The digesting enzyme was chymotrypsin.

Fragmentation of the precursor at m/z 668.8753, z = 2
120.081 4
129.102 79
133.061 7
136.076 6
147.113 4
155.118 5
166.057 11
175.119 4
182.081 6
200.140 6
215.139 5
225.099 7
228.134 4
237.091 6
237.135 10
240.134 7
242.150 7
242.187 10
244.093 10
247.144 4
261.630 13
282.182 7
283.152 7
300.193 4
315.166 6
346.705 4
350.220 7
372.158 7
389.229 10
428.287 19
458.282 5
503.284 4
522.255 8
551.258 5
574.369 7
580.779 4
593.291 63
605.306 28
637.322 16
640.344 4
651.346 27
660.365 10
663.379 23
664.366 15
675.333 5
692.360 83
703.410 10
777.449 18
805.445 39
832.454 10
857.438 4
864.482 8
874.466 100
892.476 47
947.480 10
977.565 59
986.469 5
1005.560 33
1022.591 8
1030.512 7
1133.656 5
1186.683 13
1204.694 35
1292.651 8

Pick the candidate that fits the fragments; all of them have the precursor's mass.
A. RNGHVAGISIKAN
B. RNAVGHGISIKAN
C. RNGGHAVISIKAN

C, sequence RNGGHAVISIKAN. Matched b and y ions by option: 8 for A, 8 for B and 10 for C.

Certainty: 99%
Identified fragments: y1 = 133.061; int(KA) = 200.140; int(IK) = 242.187; int(VIS-H2O) = 282.182; int(VIS) = 300.193; y3-NH3 = 315.166; b10 2+ = 503.284; b5 = 522.255; b6 = 593.291; prec-NH3 2+ = 660.365; a7 = 664.366; b7-NH3 = 675.333; b7 = 692.360; a8 = 777.449; b8 = 805.445; a9 = 864.482; b9-H2O = 874.466; b9 = 892.476; a10 = 977.565; b10 = 1005.560; b11 = 1133.656; b12-H2O = 1186.683; b12 = 1204.694